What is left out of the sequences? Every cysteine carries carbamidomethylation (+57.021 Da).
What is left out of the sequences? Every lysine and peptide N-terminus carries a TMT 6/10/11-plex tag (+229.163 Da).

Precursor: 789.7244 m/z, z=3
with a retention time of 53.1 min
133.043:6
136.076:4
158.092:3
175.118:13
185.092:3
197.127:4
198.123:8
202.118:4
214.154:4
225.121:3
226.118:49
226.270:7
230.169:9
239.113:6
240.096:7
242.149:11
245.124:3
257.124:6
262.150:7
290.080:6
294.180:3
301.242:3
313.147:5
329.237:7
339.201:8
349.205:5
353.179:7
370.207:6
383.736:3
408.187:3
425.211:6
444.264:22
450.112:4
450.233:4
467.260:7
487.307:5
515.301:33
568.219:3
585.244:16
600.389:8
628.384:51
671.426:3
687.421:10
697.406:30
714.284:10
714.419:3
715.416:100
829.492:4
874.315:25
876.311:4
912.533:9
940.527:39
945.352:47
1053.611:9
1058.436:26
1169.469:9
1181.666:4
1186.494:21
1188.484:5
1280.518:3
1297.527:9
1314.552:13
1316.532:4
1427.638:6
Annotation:
b5	715.416
b4	628.384
PQ internal	226.118
y7	945.352
b7	940.527
b3	515.301
b5-H2O	697.406
y8	1058.436
y6	874.315
b2	444.264
y9	1186.494
y4	585.244
y10	1314.552
y1	175.118
QL internal	242.149
y5	714.284
a5	687.421
whole tag	230.169
b8	1053.611
a7	912.533
y9-NH3	1169.469
y10-NH3	1297.527
PQL internal	339.201
a4	600.389
PQ-CO internal	198.123
y2	262.150
b1	329.237
PQLQ internal	467.260
y3	425.211
y11	1427.638
QLQ internal	370.207
C(cam) immonium	133.043
QQ internal	257.124
CE internal	290.080
a3	487.307
SPQ internal	313.147
QL-CO internal	214.154
Y immonium	136.076
b9	1181.666
CEC internal	450.112
y1-NH3	158.092
y2-NH3	245.124
y4-NH3	568.219
y3-NH3	408.187
a1	301.242
SP internal	185.092
Sequence: VDALSPQLQQLACECYSR - 0.99
Mods: only the fixed ones | Calculated mass: 2366.1562 Da | Precursor mass error: -2.0 ppm | Explained intensity: 90% | Bonds covered: 16 of 17 | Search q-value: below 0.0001 | From protein: Proline-, glutamic acid- and leucine-rich protein 1 (PELP1, Q8IZL8) | Position in protein: 225-242 | Species: Homo sapiens

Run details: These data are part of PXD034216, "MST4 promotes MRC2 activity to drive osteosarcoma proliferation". Species of origin: Homo sapiens. Experimental condition: strain: SaOS-2; material: osteosarcoma cells; tmt mix: MST4 overexpression and empty vector control, three replicates each. Protease used: trypsin. Acquisition: HCD on Orbitrap Fusion.